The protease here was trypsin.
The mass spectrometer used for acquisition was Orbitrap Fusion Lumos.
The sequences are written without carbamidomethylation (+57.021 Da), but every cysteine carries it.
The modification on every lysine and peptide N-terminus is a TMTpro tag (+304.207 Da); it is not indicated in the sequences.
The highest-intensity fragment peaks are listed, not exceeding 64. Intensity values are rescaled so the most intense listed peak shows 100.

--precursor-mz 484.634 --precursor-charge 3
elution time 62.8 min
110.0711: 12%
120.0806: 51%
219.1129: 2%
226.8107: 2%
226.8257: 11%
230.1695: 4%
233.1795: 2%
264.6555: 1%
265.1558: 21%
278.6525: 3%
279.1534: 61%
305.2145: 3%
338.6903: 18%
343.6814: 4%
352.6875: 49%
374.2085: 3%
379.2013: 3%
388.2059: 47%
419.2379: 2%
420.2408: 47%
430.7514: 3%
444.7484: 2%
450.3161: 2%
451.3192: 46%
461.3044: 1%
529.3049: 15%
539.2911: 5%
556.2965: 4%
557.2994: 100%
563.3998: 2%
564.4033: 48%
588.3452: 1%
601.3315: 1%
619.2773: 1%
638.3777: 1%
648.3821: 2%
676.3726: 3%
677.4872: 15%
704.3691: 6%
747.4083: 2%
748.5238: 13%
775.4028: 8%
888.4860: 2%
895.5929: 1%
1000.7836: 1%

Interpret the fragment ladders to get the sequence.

Precursor: m/z 484.634; charge: 3+; neutral mass: 1450.880 Da.

The y series is read from the C-terminus and starts from water plus a proton (19.018):
y1 451.3192: +432.3014 = K(+304.21)
y2 564.4033: +113.0841 = L/I
y3 677.4872: +113.0839 = L/I
y4 748.5238: +71.0366 = A
y5 895.5929: +147.0691 = F
Spacing between the final y ion and MH+: 556.29 = perhaps D + H, after taking off the terminal +304.21 (order unknown)

Take a proton (1.007) as the start and read the b series from the N-terminus:
b1 420.2408: +419.2335 = D with the terminal +304.21
b2 557.2994: +137.0586 = H
b3 704.3691: +147.0697 = F
b4 775.4028: +71.0337 = A
b5 888.4860: +113.0832 = L/I
From the last b ion to the whole peptide (MH+ - H2O): 545.39 = perhaps K(+304.21) + L/I (order unknown)

The spectrum is assigned to DHFAILK, calculated mass 1450.879 Da. The mass differences alone cannot distinguish L from I.

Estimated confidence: almost certain
Peak labels:
imm H	110.0711
imm F	120.0806
int FA	219.1129
b2 2+	279.1534
intact tag	305.2145
b3-H2O 2+	343.6814
b3 2+	352.6875
b4-H2O 2+	379.2013
b4 2+	388.2059
b1	420.2408
b5 2+	444.7484
y1	451.3192
a2	529.3049
b2-H2O	539.2911
b2	557.2994
y2	564.4033
a3	676.3726
y3	677.4872
b3	704.3691
a4	747.4083
y4	748.5238
b4	775.4028
b5	888.4860
y5	895.5929